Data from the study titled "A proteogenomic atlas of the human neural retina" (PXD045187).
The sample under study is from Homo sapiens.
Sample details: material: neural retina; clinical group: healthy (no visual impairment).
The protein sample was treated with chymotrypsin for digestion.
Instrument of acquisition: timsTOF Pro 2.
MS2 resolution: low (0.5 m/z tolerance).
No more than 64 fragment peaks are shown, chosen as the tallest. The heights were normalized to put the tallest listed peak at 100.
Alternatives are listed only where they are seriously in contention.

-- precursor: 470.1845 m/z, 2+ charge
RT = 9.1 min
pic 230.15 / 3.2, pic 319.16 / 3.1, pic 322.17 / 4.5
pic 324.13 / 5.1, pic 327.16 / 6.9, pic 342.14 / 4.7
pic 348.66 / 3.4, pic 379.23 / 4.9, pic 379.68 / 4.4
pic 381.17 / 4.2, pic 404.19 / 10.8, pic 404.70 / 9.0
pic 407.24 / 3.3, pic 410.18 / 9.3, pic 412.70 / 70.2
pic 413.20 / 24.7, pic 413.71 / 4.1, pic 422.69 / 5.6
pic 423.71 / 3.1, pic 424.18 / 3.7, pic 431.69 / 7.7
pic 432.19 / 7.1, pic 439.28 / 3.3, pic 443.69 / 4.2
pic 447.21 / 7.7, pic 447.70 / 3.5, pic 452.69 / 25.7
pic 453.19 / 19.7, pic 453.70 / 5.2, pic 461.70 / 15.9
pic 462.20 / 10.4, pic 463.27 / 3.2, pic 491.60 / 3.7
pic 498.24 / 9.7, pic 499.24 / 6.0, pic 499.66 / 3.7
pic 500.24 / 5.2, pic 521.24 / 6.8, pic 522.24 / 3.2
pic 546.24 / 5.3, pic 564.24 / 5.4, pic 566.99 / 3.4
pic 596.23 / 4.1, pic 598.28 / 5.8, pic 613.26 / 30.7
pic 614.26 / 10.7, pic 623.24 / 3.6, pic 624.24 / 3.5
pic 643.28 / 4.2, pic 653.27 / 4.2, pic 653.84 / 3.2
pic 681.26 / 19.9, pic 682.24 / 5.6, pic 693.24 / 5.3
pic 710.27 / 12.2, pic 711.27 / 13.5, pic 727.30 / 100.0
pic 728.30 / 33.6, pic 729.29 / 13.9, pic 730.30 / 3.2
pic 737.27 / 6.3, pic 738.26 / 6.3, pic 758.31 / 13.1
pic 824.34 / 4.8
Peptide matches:
1) DPNDRC[Carbamidomethyl]Y, probability 99%
Mods: carbamidomethylation on C6
Chemical formula: C37H54N12O15S
Bond coverage: 6 of 6
Protein match: Serine/arginine-rich splicing factor 7 (SRSF7, Q16629)
Stretches of unproven order: none
Peaks accounted for: 342.14 [y2]; 498.24 [y3]; 613.26 [y4]; 727.30 [y5]; 824.34 [y6]; 412.70 [y6 2+]; 327.16 [b3]; 598.28 [b5]; 758.31 [b6]; 324.13 [y2-H2O]; 596.23 [y4-NH3]; 710.27 [y5-NH3]; 424.18 [b4-H2O]; 614.26 [y4 M+1]; 728.30 [y5 M+1]